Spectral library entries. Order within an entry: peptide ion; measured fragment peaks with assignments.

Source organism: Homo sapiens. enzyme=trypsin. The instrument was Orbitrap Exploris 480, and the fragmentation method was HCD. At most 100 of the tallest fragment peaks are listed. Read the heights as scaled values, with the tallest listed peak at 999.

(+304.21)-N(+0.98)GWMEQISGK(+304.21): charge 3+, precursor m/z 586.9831
m/z:110.071; int:46 / m/z:112.087; int:84 / m/z:113.071; int:42 / m/z:115.087; int:95 / m/z:116.071; int:42 / m/z:120.081; int:52 / m/z:136.076; int:131 / m/z:147.076; int:64 /
m/z:157.108; int:34 / m/z:158.092; int:137 / m/z:159.077; int:28 / m/z:159.092; int:113; ion:W immonium / m/z:173.128; int:30 / m/z:175.119; int:819 / m/z:187.071; int:76 / m/z:196.145; int:38 /
m/z:197.128; int:69 / m/z:199.108; int:172 / m/z:201.123; int:34 / m/z:212.103; int:31 / m/z:213.087; int:68 / m/z:214.119; int:32 / m/z:214.155; int:59 / m/z:226.118; int:31 /
m/z:227.103; int:249 / m/z:230.170; int:207 / m/z:233.095; int:46 / m/z:240.098; int:205 / m/z:241.082; int:29 / m/z:255.145; int:26 / m/z:258.108; int:98 / m/z:261.090; int:137 /
m/z:269.124; int:34 / m/z:270.108; int:24 / m/z:284.124; int:141 / m/z:287.135; int:39 / m/z:298.103; int:39 / m/z:301.151; int:34 / m/z:305.214; int:127; ion:whole tag / m/z:312.156; int:47 /
m/z:316.114; int:27 / m/z:318.177; int:60 / m/z:323.225; int:24 / m/z:326.146; int:93 / m/z:326.170; int:25 / m/z:332.175; int:55 / m/z:344.156; int:188 / m/z:351.182; int:88 /
m/z:359.695; int:39 / m/z:361.183; int:827 / m/z:367.161; int:29 / m/z:385.172; int:72 / m/z:388.288; int:38 / m/z:395.157; int:26 / m/z:409.757; int:25; ion:y5-H2O++ / m/z:412.183; int:38 /
m/z:413.167; int:194 / m/z:420.241; int:367; ion:b1+ / m/z:430.193; int:143 / m/z:431.177; int:34 / m/z:440.178; int:25 / m/z:451.320; int:303; ion:y1+ / m/z:455.188; int:30 / m/z:472.215; int:27 /
m/z:473.199; int:86 / m/z:477.263; int:295; ion:b2+ / m/z:483.182; int:24 / m/z:490.224; int:54 / m/z:508.341; int:476; ion:y2+ / m/z:509.237; int:43 / m/z:525.278; int:27 / m/z:527.246; int:171 /
m/z:534.232; int:27 / m/z:546.283; int:28 / m/z:551.257; int:85 / m/z:552.242; int:88 / m/z:553.225; int:67 / m/z:564.404; int:74 / m/z:569.268; int:304 / m/z:570.252; int:574 /
m/z:577.362; int:40; ion:y3-H2O+ / m/z:594.370; int:36 / m/z:595.373; int:947; ion:y3+ / m/z:635.347; int:318; ion:a3+ / m/z:662.339; int:37 / m/z:663.342; int:999; ion:b3+ / m/z:665.326; int:39 / m/z:696.384; int:24 /
m/z:706.368; int:46 / m/z:708.458; int:161; ion:y4+ / m/z:724.379; int:38 / m/z:732.390; int:90 / m/z:766.388; int:113; ion:a4+ / m/z:794.382; int:459; ion:b4+ / m/z:819.489; int:26; ion:y5-NH3+ / m/z:895.430; int:60; ion:a5+ /
m/z:923.425; int:285; ion:b5+ / m/z:940.451; int:42 / m/z:1023.492; int:42; ion:a6+ / m/z:1051.484; int:137; ion:b6+
How sure: 99%

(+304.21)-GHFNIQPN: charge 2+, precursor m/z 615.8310
m/z:110.071; int:74; ion:H immonium / m/z:116.071; int:15 / m/z:120.081; int:432; ion:F immonium / m/z:181.097; int:31 / m/z:183.113; int:15 / m/z:200.139; int:65; ion:internal-NI-CO / m/z:208.108; int:26 / m/z:209.092; int:38 /
m/z:213.087; int:118; ion:y2-NH3+ / m/z:217.097; int:16 / m/z:228.134; int:22; ion:internal-NI / m/z:230.113; int:567; ion:y2+ / m/z:230.170; int:45 / m/z:234.124; int:13; ion:internal-FN-CO / m/z:236.153; int:148 / m/z:249.649; int:14 /
m/z:250.151; int:290 / m/z:262.119; int:78; ion:internal-FN / m/z:285.134; int:17; ion:internal-HF / m/z:305.214; int:18; ion:whole tag / m/z:309.688; int:86 / m/z:322.240; int:15 / m/z:323.135; int:36 / m/z:323.182; int:13 /
m/z:323.685; int:275 / m/z:330.181; int:14 / m/z:332.199; int:20 / m/z:340.161; int:69; ion:y3-H2O+ / m/z:341.145; int:11; ion:y3-NH3+ / m/z:345.206; int:24 / m/z:358.196; int:98 / m/z:362.236; int:136; ion:b1+ /
m/z:366.207; int:11 / m/z:366.709; int:222 / m/z:371.701; int:45; ion:b4-H2O++ / m/z:375.203; int:10; ion:internal-FNI / m/z:380.205; int:50 / m/z:380.706; int:999; ion:b4++ / m/z:399.177; int:11; ion:internal-HFN / m/z:414.247; int:22 /
m/z:414.738; int:78 / m/z:423.251; int:83 / m/z:437.248; int:111; ion:b5++ / m/z:445.762; int:16 / m/z:455.305; int:14 / m/z:471.300; int:121; ion:a2+ / m/z:492.765; int:15; ion:b6-NH3++ / m/z:498.291; int:31 /
m/z:499.295; int:592; ion:b2+ / m/z:605.288; int:13 / m/z:618.368; int:73; ion:a3+ / m/z:646.363; int:122; ion:b3+ / m/z:663.391; int:16 / m/z:715.385; int:16 / m/z:732.411; int:49; ion:a4+ / m/z:759.402; int:15 /
m/z:760.406; int:288; ion:b4+ / m/z:845.495; int:74; ion:a5+ / m/z:873.490; int:61; ion:b5+ / m/z:890.516; int:19 / m/z:1001.549; int:25; ion:b6+
How sure: 98%

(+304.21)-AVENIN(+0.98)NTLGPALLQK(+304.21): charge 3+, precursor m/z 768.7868
m/z:110.071; int:409 / m/z:115.086; int:29 / m/z:120.081; int:169 / m/z:136.076; int:58 / m/z:141.102; int:173; ion:internal-PA-CO / m/z:155.081; int:238; ion:internal-GP / m/z:169.097; int:356; ion:internal-PA / m/z:169.133; int:36 /
m/z:175.119; int:49 / m/z:184.072; int:37 / m/z:185.055; int:39 / m/z:187.144; int:41; ion:internal-TL-CO / m/z:197.128; int:35; ion:internal-TL-H2O / m/z:198.087; int:34; ion:internal-NT-H2O / m/z:198.124; int:43 / m/z:199.180; int:45; ion:internal-LL-CO /
m/z:200.139; int:33 / m/z:202.082; int:40; ion:internal-N(+0.98)N-CO / m/z:215.139; int:44; ion:internal-TL / m/z:216.098; int:84; ion:internal-NT / m/z:226.083; int:31 / m/z:226.118; int:353; ion:internal-GPA / m/z:227.175; int:33; ion:internal-LL / m/z:230.077; int:106; ion:internal-N(+0.98)N /
m/z:230.170; int:285 / m/z:253.093; int:80 / m/z:268.165; int:51; ion:internal-LGP / m/z:281.188; int:38 / m/z:281.679; int:33; ion:y2-NH3++ / m/z:282.181; int:239; ion:internal-PAL / m/z:285.119; int:34 / m/z:294.145; int:35 /
m/z:294.181; int:61 / m/z:295.104; int:52 / m/z:305.214; int:203; ion:whole tag / m/z:311.208; int:147 / m/z:313.114; int:175; ion:internal-N(+0.98)NT-H2O / m/z:314.098; int:31 / m/z:331.125; int:135; ion:internal-N(+0.98)NT / m/z:339.202; int:125; ion:internal-LGPA /
m/z:343.161; int:40; ion:internal-VEN / m/z:348.256; int:72; ion:a1+ / m/z:362.235; int:34 / m/z:367.270; int:30 / m/z:368.120; int:44 / m/z:376.251; int:342; ion:b1+ / m/z:388.288; int:108 / m/z:395.265; int:30; ion:internal-PALL /
m/z:407.265; int:38 / m/z:416.249; int:35 / m/z:424.292; int:90 / m/z:426.197; int:38 / m/z:447.325; int:42; ion:a2+ / m/z:450.317; int:57 / m/z:451.320; int:885; ion:y1+ / m/z:452.285; int:70 /
m/z:475.320; int:422; ion:b2+ / m/z:483.147; int:32 / m/z:487.321; int:49; ion:y6++ / m/z:561.369; int:101; ion:y2-H2O+ / m/z:562.351; int:264; ion:y2-NH3+ / m/z:563.297; int:55 / m/z:563.789; int:58 / m/z:566.346; int:74 /
m/z:572.302; int:222 / m/z:578.375; int:44 / m/z:579.378; int:772; ion:y2+ / m/z:581.307; int:170 / m/z:604.362; int:429; ion:b3+ / m/z:606.335; int:31 / m/z:614.846; int:51 / m/z:685.399; int:44 /
m/z:690.410; int:88; ion:a4+ / m/z:691.461; int:40 / m/z:692.462; int:668; ion:y3+ / m/z:700.396; int:40; ion:b4-H2O+ / m/z:713.394; int:144 / m/z:717.402; int:62 / m/z:718.405; int:999; ion:b4+ / m/z:762.468; int:207 /
m/z:803.494; int:157; ion:a5+ / m/z:805.547; int:206; ion:y4+ / m/z:812.462; int:83 / m/z:830.486; int:39 / m/z:831.489; int:696; ion:b5+ / m/z:876.585; int:57; ion:y5+ / m/z:877.496; int:29 / m/z:913.510; int:44 /
m/z:946.516; int:163; ion:b6+ / m/z:973.636; int:154; ion:y6+ / m/z:1030.657; int:197; ion:y7+ / m/z:1060.560; int:172; ion:b7+ / m/z:1117.583; int:42 / m/z:1143.596; int:98; ion:b8-H2O+ / m/z:1161.606; int:123; ion:b8+ / m/z:1256.680; int:32; ion:b9-H2O+ /
m/z:1274.691; int:62; ion:b9+ / m/z:1290.633; int:65 / m/z:1314.689; int:32; ion:b10-NH3+ / m/z:1331.712; int:82; ion:b10+
How sure: 95%

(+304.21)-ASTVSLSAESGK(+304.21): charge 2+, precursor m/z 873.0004
m/z:110.071; int:68 / m/z:112.050; int:107 / m/z:136.062; int:144 / m/z:138.055; int:129 / m/z:152.057; int:151 / m/z:158.093; int:33 / m/z:159.100; int:39 / m/z:168.066; int:35 /
m/z:173.150; int:81 / m/z:175.119; int:304 / m/z:175.156; int:71 / m/z:181.097; int:36 / m/z:204.087; int:68 / m/z:229.100; int:44 / m/z:230.170; int:999 / m/z:230.180; int:39 /
m/z:248.194; int:70 / m/z:288.203; int:38 / m/z:290.146; int:46 / m/z:304.230; int:38 / m/z:305.214; int:495; ion:whole tag / m/z:312.049; int:39 / m/z:334.241; int:37 / m/z:348.257; int:146; ion:a1+ /
m/z:358.173; int:45 / m/z:362.235; int:216 / m/z:376.251; int:388; ion:b1+ / m/z:388.288; int:64 / m/z:391.194; int:43 / m/z:399.162; int:74 / m/z:406.262; int:134 / m/z:419.257; int:75 /
m/z:434.257; int:146 / m/z:448.284; int:83 / m/z:451.319; int:256; ion:y1+ / m/z:463.283; int:208; ion:b2+ / m/z:476.278; int:472 / m/z:477.260; int:37 / m/z:504.346; int:34 / m/z:507.290; int:41 /
m/z:508.341; int:201; ion:y2+ / m/z:520.304; int:51 / m/z:536.336; int:51; ion:a3+ / m/z:546.321; int:90; ion:b3-H2O+ / m/z:547.352; int:236 / m/z:550.388; int:81 / m/z:564.331; int:311; ion:b3+ / m/z:575.347; int:198 /
m/z:591.342; int:178; ion:y9++ / m/z:595.373; int:360; ion:y3+ / m/z:635.404; int:133; ion:a4+ / m/z:645.389; int:80; ion:b4-H2O+ / m/z:649.457; int:66 / m/z:653.324; int:36 / m/z:663.399; int:282; ion:b4+ / m/z:673.350; int:52 /
m/z:688.394; int:41 / m/z:690.374; int:676 / m/z:724.415; int:163; ion:y4+ / m/z:732.422; int:164; ion:b5-H2O+ / m/z:737.348; int:38 / m/z:750.431; int:287; ion:b5+ / m/z:775.464; int:35 / m/z:795.455; int:156; ion:y5+ /
m/z:812.918; int:43 / m/z:835.521; int:63; ion:a6+ / m/z:840.948; int:97 / m/z:845.503; int:102; ion:b6-H2O+ / m/z:854.475; int:49 / m/z:855.466; int:74 / m/z:863.517; int:150; ion:b6+ / m/z:863.995; int:33; ion:precursor-H2O++ /
m/z:864.481; int:34; ion:precursor-NH3++ / m/z:877.553; int:40 / m/z:882.484; int:247; ion:y6+ / m/z:925.477; int:42 / m/z:932.539; int:72; ion:b7-H2O+ / m/z:950.549; int:188; ion:b7+ / m/z:995.569; int:118; ion:y7+ / m/z:1003.577; int:121; ion:b8-H2O+ /
m/z:1021.585; int:87; ion:b8+ / m/z:1082.603; int:218; ion:y8+ / m/z:1090.556; int:67 / m/z:1150.624; int:153; ion:b9+ / m/z:1171.148; int:43 / m/z:1171.253; int:37 / m/z:1181.670; int:50; ion:y9+ / m/z:1237.658; int:36; ion:b10+ /
m/z:1275.638; int:71 / m/z:1282.717; int:56; ion:y10+ / m/z:1369.751; int:83; ion:y11+ / m/z:1416.738; int:37 / m/z:1440.783; int:45 / m/z:1497.821; int:34 / m/z:1515.829; int:53 / m/z:1523.764; int:105 /
m/z:1524.763; int:187 / m/z:1525.767; int:227 / m/z:1587.869; int:313 / m/z:1588.872; int:355
How sure: 99%